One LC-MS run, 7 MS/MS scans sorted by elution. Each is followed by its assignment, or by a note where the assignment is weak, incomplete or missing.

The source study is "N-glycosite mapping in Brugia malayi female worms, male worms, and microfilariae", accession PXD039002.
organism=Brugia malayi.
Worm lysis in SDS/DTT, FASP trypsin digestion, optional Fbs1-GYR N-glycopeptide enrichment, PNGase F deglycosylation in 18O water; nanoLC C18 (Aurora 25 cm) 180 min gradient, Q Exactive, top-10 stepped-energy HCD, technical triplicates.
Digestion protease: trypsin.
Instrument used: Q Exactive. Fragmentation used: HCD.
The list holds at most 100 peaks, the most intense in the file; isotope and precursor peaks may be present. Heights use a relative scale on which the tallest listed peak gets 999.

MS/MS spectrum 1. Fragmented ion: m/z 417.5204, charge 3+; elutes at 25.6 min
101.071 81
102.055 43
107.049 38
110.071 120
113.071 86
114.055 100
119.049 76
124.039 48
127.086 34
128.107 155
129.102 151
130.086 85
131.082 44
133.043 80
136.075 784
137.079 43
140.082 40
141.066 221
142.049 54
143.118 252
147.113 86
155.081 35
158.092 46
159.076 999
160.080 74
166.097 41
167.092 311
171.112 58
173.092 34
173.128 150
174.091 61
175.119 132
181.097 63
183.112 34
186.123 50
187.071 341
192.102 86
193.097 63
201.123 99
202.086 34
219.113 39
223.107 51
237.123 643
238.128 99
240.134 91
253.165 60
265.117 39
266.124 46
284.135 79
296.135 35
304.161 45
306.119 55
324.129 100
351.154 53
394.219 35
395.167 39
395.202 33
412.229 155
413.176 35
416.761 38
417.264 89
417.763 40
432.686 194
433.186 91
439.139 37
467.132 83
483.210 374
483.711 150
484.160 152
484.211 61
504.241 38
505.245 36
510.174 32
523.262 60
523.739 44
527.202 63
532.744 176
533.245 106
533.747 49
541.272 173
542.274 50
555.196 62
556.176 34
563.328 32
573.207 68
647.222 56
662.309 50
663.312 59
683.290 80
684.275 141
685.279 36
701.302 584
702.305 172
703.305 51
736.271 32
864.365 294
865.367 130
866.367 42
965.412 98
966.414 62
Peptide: DAVTYC[Carbamidomethyl]EH[Carbamidomethyl]AK
Estimated probability: 0.75
Lower-ranked matches: other (confidence 0.25)
Identified fragments: Imm-E 102.055; Imm-H 110.071; y1-H2O 129.102; y1-NH3 130.086; Imm-C(cam) 133.043; Imm-Y 136.075; Imm-Y 13C 137.079; int(AV-CO) 143.118; y1 147.113; a2 159.076; a2 13C 160.080; int(AV) 171.112; b2 187.071; y2-NH3 201.123; int(TY-CO) 237.123; int(H[Carbamidomethyl]A-CO) 238.128; int(TY) 265.117; int(H[Carbamidomethyl]A) 266.124; int(EH[Carbamidomethyl]-CO) 296.135; int(EH[Carbamidomethyl]-H2O) 306.119; int(EH[Carbamidomethyl]) 324.129; y5 2+ 351.154; y3-H2O 394.219; int(EH[Carbamidomethyl]A) 395.167; y3-NH3 395.202; y3 412.229; y6 2+ 432.686; y6 2+ 13C 433.186; y7 2+ 483.210; y7 2+ 13C 483.711; int(C[Carbamidomethyl]EH[Carbamidomethyl]) 484.160; y7 2+ 13C2 484.211; y4-H2O 523.262; y8-H2O 2+ 523.739; y8 2+ 532.744; y8 2+ 13C 533.245; y8 2+ 13C2 533.747; y4 541.272; y4 13C 542.274; int(C[Carbamidomethyl]EH[Carbamidomethyl]A) 555.196; int(YC[Carbamidomethyl]EH[Carbamidomethyl]) 647.222; y5-H2O 683.290; y5-NH3 684.275; y5-NH3 13C 685.279; y5 701.302; y5 13C 702.305; y5 13C2 703.305; y6 864.365; y6 13C 865.367; y6 13C2 866.367; y7 965.412; y7 13C 966.414

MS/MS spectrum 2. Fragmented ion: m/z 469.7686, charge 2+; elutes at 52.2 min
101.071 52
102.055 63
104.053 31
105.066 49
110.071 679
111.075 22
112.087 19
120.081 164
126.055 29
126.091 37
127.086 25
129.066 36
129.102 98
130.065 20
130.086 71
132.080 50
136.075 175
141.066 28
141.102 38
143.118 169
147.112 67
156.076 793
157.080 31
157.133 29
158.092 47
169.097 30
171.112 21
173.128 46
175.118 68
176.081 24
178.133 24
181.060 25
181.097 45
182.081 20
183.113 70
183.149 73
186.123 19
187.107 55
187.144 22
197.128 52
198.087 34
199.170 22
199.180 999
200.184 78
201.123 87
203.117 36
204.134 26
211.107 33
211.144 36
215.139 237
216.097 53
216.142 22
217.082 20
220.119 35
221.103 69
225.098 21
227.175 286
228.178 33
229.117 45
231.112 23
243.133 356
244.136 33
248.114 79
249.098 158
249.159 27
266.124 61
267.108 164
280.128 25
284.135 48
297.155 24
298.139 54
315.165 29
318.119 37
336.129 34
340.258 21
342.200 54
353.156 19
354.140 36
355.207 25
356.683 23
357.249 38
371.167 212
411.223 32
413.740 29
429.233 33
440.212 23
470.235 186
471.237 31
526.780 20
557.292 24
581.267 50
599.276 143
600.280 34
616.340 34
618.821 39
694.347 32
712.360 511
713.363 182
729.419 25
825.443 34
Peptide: LILEVSQH
Estimated probability: 0.99
Elemental formula: C42H71N11O13
Share of listed intensity explained: 66%
Source protein: ATP synthase subunit beta (bma-atp-2, A0A0H5SQ34)
Location: 115-122
Termini: one end was not made by the enzyme
Identified fragments: Imm-Q 101.071; Imm-E 102.055; Imm-H 110.071; Imm-H 13C 111.075; y1 156.076; y1 13C 157.080; int(VS-H2O) 169.097; int(VS) 187.107; int(SQ-H2O) 198.087; a2 199.180; a2 13C 200.184; int(EV-CO) 201.123; int(EV-H2O) 211.107; int(LE-CO) 215.139; int(SQ) 216.097; int(LE-CO) 13C 216.142; b2 227.175; b2 13C 228.178; int(EV) 229.117; int(LE) 243.133; int(LE) 13C 244.136; y2-H2O 266.124; y2-NH3 267.108; y2 284.135; int(VSQ-H2O) 297.155; int(VSQ) 315.165; b3 340.258; int(LEV) 342.200; y3-H2O 353.156; y3-NH3 354.140; y6 2+ 356.683; y3 371.167; int(LEVS) 429.233; y5-H2O 581.267; y5 599.276; y5 13C 600.280; y6-H2O 694.347; y6 712.360; y6 13C 713.363; y7 825.443

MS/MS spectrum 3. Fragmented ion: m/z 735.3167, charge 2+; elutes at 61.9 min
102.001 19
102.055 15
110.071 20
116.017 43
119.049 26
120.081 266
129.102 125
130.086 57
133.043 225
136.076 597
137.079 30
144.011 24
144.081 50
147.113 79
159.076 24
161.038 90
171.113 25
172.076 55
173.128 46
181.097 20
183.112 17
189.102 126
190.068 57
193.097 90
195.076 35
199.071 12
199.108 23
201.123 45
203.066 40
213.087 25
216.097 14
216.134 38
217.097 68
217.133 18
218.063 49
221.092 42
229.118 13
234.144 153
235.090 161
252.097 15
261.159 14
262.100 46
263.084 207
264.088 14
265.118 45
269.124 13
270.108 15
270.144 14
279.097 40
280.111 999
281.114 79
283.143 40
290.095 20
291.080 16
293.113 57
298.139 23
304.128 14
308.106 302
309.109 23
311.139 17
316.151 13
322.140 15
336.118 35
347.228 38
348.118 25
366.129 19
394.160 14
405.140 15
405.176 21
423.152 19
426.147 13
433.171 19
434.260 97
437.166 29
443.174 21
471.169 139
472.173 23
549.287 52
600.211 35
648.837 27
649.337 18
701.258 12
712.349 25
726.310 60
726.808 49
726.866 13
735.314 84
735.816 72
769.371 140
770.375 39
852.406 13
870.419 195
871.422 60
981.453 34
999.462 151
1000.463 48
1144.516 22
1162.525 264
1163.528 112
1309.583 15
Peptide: C[Carbamidomethyl]FYETGYDSLSK
Estimated probability: 0.99
Elemental formula: C65H92N14O23S
Share of listed intensity explained: 79%
Termini: one end was not made by the enzyme
Identified fragments: Imm-E 102.055; Imm-F 120.081; y1-H2O 129.102; y1-NH3 130.086; a1 133.043; Imm-Y 136.076; Imm-Y 13C 137.079; y1 147.113; int(TG) 159.076; int(SL-CO) 173.128; int(SL-H2O) 183.112; int(GY-CO) 193.097; int(SL) 201.123; int(DS) 203.066; y2-H2O 216.134; int(GY) 221.092; y2 234.144; int(YE-CO) 265.118; int(YD) 279.097; a2 280.111; a2 13C 281.114; int(FY-CO) 283.143; b2-H2O 290.095; int(YE) 293.113; int(DSL-H2O) 298.139; int(TGY-H2O) 304.128; b2 308.106; b2 13C 309.109; int(FY) 311.139; int(DSL) 316.151; int(TGY) 322.140; int(GYD) 336.118; y3 347.228; int(YDS-H2O) 348.118; int(YDS) 366.129; int(YET) 394.160; int(GYDS) 423.152; y4 434.260; int(TGYD) 437.166; a3 443.174; b3 471.169; b3 13C 472.173; y5 549.287; b4 600.211; b5 701.258; y6 712.349; precursor-H2O 2+ 726.310; precursor-H2O 2+ 13C 726.808; precursor 2+ 735.314; precursor 2+ 13C 735.816; y7 769.371; y7 13C 770.375; y8-H2O 852.406; y8 870.419; y8 13C 871.422; y9-H2O 981.453; y9 999.462; y9 13C 1000.463; y10-H2O 1144.516; y10 1162.525; y10 13C 1163.528; y11 1309.583

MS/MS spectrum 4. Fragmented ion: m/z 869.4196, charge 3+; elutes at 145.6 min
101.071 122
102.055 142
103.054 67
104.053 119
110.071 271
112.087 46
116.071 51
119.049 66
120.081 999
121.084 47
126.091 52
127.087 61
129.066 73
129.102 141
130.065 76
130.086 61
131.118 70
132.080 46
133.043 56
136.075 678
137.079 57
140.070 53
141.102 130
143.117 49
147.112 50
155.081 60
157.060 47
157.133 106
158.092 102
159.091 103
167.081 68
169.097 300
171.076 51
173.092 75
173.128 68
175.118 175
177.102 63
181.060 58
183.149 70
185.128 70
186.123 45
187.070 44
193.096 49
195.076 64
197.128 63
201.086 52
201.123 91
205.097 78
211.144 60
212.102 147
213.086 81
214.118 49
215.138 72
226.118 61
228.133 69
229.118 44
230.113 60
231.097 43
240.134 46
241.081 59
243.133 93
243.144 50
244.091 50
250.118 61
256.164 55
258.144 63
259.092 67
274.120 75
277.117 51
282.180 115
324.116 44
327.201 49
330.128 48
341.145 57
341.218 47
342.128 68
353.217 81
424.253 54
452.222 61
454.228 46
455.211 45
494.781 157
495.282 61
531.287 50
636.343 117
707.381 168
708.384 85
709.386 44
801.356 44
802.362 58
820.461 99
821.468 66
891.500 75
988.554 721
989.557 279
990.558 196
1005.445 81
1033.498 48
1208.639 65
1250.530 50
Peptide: QTELEEAFGMGGFGYPALAALNYR via the M+1 peak
Estimated probability: 0.99
Elemental formula: C118H173N29O36S
Share of listed intensity explained: 71%
Source protein: Protein disulfide-isomerase A6 homolog (bma-pdi-6, A0A0H5S7C9)
Location: 335-358
Identified fragments: a1 101.071; Imm-E 102.055; Imm-M 104.053; Imm-R-NH3 112.087; Imm-F 120.081; Imm-F 13C 121.084; Imm-Y 136.075; Imm-Y 13C 137.079; int(PA-CO) 141.102; int(AL-CO) 157.133; y1-NH3 158.092; int(PA) 169.097; int(EA-CO) 173.092; y1 175.118; int(FG-CO) 177.102; int(AL) 185.128; int(EA) 201.086; int(FG) 205.097; b2-H2O 212.102; b2-NH3 213.086; int(EL-CO) 215.138; int(LN) 228.133; b2 230.113; int(TE) 231.097; int(EE-H2O) 241.081; int(EL) 243.133; int(ALA) 256.164; int(EE) 259.092; int(PAL) 282.180; int(ALAA) 327.201; int(EEA) 330.128; b3-H2O 341.145; b3-NH3 342.128; int(PALA) 353.217; int(PALAA) 424.253; y3 452.222; b4-H2O 454.228; b4-NH3 455.211; y9 2+ 494.781; y9 2+ 13C 495.282; y5 636.343; y6 707.381; y6 13C 708.384; y6 13C2 709.386; b7 801.356; b7 13C 802.362; y7 820.461; y7 13C 821.468; y8 891.500; y9 988.554; y9 13C 989.557; y9 13C2 990.558; b9 1005.445; y11 1208.639; b12 1250.530

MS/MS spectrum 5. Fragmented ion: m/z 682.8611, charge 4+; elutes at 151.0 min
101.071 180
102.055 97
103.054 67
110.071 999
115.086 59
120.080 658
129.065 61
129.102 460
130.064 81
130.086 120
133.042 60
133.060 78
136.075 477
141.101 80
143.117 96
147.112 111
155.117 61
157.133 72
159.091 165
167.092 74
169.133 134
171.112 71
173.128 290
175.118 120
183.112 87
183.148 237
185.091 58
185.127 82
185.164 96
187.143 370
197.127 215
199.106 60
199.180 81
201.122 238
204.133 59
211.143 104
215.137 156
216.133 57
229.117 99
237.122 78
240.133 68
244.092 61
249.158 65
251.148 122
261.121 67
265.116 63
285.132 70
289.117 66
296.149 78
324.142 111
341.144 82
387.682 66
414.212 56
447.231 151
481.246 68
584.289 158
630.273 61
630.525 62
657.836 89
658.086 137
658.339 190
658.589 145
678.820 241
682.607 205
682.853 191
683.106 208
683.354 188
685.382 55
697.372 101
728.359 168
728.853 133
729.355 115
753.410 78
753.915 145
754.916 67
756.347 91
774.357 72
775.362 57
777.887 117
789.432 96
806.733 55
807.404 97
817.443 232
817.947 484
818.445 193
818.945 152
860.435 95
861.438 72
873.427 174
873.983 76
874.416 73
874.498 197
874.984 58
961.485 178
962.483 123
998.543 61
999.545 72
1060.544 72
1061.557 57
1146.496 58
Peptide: VPLSSVTHFSIDGDVLVTYIHWGGK via the M+1 peak
Estimated probability: 0.99
Elemental formula: C127H191N31O36
Share of listed intensity explained: 45%
Identified fragments: Imm-H 110.071; Imm-F 120.080; y1-H2O 129.102; y1-NH3 130.086; Imm-Y 136.075; y1 147.112; Imm-W 159.091; a2 169.133; b2 197.127; y2 204.133; int(YIH) 414.212; y4 447.231; y8 2+ 481.246; y5 584.289; y24 4+ 657.836; y24 4+ 13C 658.086; y24 4+ 13C2 658.339; y24 4+ 13C3 658.589; precursor 4+ 682.607; precursor 4+ 13C 682.853; precursor 4+ 13C2 683.106; precursor 4+ 13C3 683.354; y6 697.372; b14 2+ 728.359; b15 2+ 777.887; y22 3+ 806.733; y7 860.435; y7 13C 861.438; y8 961.485; y8 13C 962.483; y9 1060.544

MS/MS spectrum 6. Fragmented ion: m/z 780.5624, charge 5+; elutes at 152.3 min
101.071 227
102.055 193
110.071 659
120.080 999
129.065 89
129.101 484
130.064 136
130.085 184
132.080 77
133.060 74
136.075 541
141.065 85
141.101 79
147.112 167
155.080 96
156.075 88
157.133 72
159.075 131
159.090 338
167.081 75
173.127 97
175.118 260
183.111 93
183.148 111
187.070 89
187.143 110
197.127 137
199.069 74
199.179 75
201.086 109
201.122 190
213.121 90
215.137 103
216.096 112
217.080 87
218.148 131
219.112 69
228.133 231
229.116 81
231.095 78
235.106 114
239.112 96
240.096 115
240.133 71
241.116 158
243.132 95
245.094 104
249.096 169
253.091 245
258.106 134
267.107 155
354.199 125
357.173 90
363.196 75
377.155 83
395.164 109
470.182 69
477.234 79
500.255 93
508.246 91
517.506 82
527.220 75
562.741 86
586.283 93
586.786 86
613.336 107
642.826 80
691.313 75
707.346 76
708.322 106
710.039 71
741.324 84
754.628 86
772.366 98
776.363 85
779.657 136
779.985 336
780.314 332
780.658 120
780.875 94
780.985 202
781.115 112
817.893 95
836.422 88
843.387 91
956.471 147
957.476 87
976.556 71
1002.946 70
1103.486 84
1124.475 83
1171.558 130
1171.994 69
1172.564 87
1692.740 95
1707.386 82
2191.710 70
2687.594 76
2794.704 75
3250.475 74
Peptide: EHQLEATEDAVQEVLNESFDAEELSQLDDLHTSR via the M+1 peak
Estimated probability: 0.55
Lower-ranked matches: EHQLEATEDAVQ[Deamidated]EVLNESFDAEELSQLDDLHTSR (confidence 0.40)
The 1 Da shift has two readings: isotope or deamidation.
Identified fragments for the first candidate: Imm-Q 101.071; a1 102.055; Imm-H 110.071; Imm-F 120.080; y1 175.118; a2 239.112; b2-H2O 249.096; b2 267.107; int(VQE) 357.173; y3 363.196; b3-H2O 377.155; b3 395.164; y4 500.255; b4 508.246; b9 2+ 527.220; b10 2+ 562.741; y10 2+ 586.283; y10 2+ 13C 586.786; y5 613.336; y11 2+ 642.826; y12 2+ 707.346; b6 708.322; y7 843.387; y8 956.471; y8 13C 957.476; b18-H2O 2+ 1002.946; y19 2+ 1103.486; b10 1124.475; y10 1171.558; y10 13C 1172.564

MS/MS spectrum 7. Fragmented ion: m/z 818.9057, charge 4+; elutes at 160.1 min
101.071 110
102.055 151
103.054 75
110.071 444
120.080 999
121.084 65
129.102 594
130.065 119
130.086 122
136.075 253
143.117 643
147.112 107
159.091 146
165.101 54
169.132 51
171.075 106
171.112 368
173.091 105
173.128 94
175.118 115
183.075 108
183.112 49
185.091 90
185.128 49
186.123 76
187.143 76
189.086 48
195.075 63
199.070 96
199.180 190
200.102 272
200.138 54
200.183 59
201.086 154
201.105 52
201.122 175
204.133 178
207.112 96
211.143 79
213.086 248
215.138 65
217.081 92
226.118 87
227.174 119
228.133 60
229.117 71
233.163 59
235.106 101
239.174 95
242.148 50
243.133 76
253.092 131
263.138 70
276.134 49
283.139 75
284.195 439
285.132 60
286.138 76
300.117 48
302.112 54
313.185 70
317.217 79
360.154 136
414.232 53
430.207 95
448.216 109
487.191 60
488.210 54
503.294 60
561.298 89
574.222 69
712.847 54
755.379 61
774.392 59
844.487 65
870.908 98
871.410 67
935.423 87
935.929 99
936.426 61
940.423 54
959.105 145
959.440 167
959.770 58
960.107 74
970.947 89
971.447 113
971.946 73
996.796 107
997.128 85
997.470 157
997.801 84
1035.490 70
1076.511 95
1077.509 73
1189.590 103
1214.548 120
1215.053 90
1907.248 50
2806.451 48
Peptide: GILLGDKFPDFQAETSESFISSFHDWIGK via the M+1 peak
Estimated probability: 0.99
Elemental formula: C152H219N35O46
Share of listed intensity explained: 80%
Identified fragments: Imm-Q 101.071; Imm-E 102.055; Imm-H 110.071; Imm-F 120.080; Imm-F 13C 121.084; y1-H2O 129.102; y1-NH3 130.086; a2 143.117; y1 147.112; Imm-W 159.091; int(TS-H2O) 171.075; b2 171.112; int(AE-CO) 173.091; int(IS-CO) 173.128; int(AE-H2O) 183.075; int(IS-H2O) 183.112; int(PD-CO) 185.091; y2-H2O 186.123; int(TS) 189.086; int(SE-H2O) 199.070; int(IL-CO) 199.180; int(QA) 200.102; int(IL-CO) 13C 200.183; int(AE) 201.086; int(IS) 201.122; y2 204.133; int(SF-CO) 207.112; int(PD) 213.086; int(SE) 217.081; int(IL) 227.174; int(SF) 235.106; int(HD) 253.092; int(FQ) 276.134; b3 284.195; int(FH) 285.132; int(LGD) 286.138; int(DW) 302.112; y3 317.217; int(FPD) 360.154; b8-NH3 2+ 414.232; int(GDKF) 448.216; int(SFHD) 487.191; int(PDFQ) 488.210; y4 503.294; y6 755.379; b8 844.487; y15 2+ 870.908; y15 2+ 13C 871.410; y16 2+ 935.423; y16 2+ 13C 935.929; y16 2+ 13C2 936.426; y25 3+ 959.105; y25 3+ 13C 959.440; y25 3+ 13C2 959.770; y25 3+ 13C3 960.107; y17 2+ 970.947; y17 2+ 13C 971.447; y17 2+ 13C2 971.946; y26 3+ 996.796; y26 3+ 13C 997.128; y26 3+ 13C2 997.470; y26 3+ 13C3 997.801; y9 1076.511; y9 13C 1077.509; y10 1189.590; y21 2+ 1214.548; y21 2+ 13C 1215.053